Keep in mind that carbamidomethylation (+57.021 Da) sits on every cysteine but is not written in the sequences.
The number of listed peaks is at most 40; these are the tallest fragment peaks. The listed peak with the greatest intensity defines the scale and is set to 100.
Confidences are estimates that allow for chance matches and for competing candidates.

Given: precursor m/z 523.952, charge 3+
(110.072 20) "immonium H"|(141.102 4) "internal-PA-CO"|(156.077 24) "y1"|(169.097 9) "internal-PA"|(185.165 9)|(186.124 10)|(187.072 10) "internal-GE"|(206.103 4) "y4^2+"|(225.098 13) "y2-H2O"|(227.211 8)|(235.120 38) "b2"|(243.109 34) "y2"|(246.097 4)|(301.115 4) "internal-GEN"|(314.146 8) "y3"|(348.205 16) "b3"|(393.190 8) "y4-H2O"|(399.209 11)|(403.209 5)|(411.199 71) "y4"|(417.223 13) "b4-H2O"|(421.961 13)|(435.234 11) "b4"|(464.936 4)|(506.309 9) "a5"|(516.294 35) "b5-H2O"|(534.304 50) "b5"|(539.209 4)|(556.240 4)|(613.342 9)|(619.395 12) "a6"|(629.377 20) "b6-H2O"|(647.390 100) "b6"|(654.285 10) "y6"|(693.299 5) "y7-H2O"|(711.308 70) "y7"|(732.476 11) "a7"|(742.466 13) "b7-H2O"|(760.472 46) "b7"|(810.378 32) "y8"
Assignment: PHLSVILVGENPASH, firm
Chemical formula: C70H112N20O21
Monoisotopic mass: 1568.8311 Da
Intensity explained: 90%
Bond coverage: 12 of 14
Protein: Bifunctional methylenetetrahydrofolate dehydrogenase/cyclohydrolase, mitochondrial (MTHFD2, P13995)
Residues: 68-82
Species: Homo sapiens

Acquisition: Species: Homo sapiens. Tandem mass spectra were obtained by HCD.